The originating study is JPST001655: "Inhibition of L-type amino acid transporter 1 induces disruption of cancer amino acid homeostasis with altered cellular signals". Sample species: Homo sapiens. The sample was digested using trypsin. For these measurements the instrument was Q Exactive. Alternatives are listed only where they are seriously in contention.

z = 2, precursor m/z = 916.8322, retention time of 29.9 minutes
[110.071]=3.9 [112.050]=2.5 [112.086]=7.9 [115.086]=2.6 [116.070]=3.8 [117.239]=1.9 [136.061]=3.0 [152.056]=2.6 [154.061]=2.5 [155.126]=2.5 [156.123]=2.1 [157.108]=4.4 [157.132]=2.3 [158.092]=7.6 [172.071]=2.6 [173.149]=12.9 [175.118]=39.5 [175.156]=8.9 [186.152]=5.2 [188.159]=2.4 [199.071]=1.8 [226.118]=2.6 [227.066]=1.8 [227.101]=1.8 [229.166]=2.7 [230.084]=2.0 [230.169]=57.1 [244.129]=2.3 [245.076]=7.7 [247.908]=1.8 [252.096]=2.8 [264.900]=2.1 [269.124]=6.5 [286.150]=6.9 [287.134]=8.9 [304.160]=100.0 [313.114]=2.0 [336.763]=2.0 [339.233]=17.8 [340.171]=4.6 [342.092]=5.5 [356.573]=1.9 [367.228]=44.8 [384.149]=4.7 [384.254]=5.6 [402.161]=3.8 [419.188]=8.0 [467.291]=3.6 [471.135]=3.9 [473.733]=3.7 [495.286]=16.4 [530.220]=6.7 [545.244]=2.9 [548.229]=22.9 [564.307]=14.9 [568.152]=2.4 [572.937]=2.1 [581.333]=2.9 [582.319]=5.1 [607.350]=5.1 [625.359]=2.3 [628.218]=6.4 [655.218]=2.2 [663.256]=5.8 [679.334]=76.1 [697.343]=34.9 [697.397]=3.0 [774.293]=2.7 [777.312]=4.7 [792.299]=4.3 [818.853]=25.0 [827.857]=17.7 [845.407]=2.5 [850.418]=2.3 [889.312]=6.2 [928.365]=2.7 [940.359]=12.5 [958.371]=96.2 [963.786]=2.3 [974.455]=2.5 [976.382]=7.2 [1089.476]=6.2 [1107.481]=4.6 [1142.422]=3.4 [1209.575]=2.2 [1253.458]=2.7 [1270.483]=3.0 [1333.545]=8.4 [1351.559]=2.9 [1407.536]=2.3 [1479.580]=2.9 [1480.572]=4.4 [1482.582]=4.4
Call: (+229.16)-HQS(+79.97)DPS(+79.97)EDEDER
Confidence: 0.99
Modifications: a TMT 6/10/11-plex tag on the N-terminus, phosphorylation on S3 and phosphorylation on S6
Calculated mass: 1831.6502 Da
Mass error: -0.2 ppm
Matched intensity: 65%
Bonds covered: 9 of 11
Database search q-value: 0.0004
Protein's organism: Homo sapiens
Precursor neutral mass: 1831.650 Da
Order not shown by the fragments: S3-D4, P5-S6
Peak identities: 175.12 [y1] | 304.16 [y2] | 419.19 [y3] | 548.23 [y4] | 663.26 [y5] | 792.30 [y6] | 367.23 [b1] | 495.29 [b2] | 777.31 [b4] | 157.11 [y1-H2O] | 158.09 [y1-NH3] | 286.15 [y2-H2O] | 287.13 [y2-NH3] | 402.16 [y3-NH3] | 530.22 [y4-H2O] | 774.29 [y6-H2O] | 958.37 [y8-H3PO4] | 564.31 [b3-H3PO4] | 679.33 [b4-H3PO4] | 339.23 [a1] | 467.29 [a2] | 227.07 [int(ED-H2O)] | 245.08 [int(ED)] | 110.07 [H immonium] | 112.09 [R-NH3 immonium] | 230.17 [tag ion]